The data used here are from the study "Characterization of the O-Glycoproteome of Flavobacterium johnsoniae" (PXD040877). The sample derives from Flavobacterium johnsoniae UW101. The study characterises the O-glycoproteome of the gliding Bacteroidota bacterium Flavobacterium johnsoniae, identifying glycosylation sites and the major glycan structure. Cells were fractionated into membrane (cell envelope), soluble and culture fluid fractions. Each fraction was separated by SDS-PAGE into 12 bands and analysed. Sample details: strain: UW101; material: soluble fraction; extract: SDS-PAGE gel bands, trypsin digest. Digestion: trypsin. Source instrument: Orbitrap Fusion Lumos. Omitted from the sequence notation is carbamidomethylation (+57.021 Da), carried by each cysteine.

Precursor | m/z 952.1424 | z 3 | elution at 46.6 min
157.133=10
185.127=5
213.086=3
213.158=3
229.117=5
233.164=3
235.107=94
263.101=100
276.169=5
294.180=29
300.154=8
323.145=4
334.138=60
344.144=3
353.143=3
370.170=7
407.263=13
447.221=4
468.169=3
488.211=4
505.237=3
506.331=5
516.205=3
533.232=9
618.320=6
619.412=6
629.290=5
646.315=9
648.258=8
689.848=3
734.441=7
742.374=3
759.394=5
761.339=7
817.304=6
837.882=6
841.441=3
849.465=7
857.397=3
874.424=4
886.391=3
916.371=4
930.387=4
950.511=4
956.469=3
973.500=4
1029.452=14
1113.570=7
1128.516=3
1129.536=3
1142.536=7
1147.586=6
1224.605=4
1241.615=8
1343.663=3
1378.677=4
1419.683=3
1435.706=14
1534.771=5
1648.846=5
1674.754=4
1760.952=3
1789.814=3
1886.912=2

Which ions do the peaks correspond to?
{"294.180": "y2", "407.263": "y3", "506.331": "y4", "619.412": "y5", "734.441": "y6", "849.465": "y7", "950.511": "y8", "1113.570": "y9", "1378.677": "y11", "689.848": "y11++", "1435.706": "y12", "1534.771": "y13", "1760.952": "y15", "263.101": "b2", "334.138": "b3", "447.221": "b4", "276.169": "y2-H2O", "1886.912": "b17-H2O", "235.107": "a2", "157.133": "int(AI-CO)", "185.127": "int(AI)", "213.086": "int(DP)", "213.158": "int(LV)", "229.117": "int(ID)", "300.154": "int(AID)", "323.145": "int(GHQ)", "344.144": "int(N[+0.9840]DI)", "370.170": "int(PTGN)", "533.232": "int(PTGNY)", "646.315": "int(PTGNYL)"}

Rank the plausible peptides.
1. DFAIDPTGNYLLVGHQYTN[+0.9840]DIVIFK - 99%

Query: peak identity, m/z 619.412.
It is y5 at m/z 619.412: the last 5 residues (IVIFK), charge 1+.

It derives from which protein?
6-phosphogluconolactonase (Fjoh_2451, A5FH49), residues 318 to 342.

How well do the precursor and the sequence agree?
-6.0 ppm, based on a calculated m/z of 952.1481.

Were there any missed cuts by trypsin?
There are none.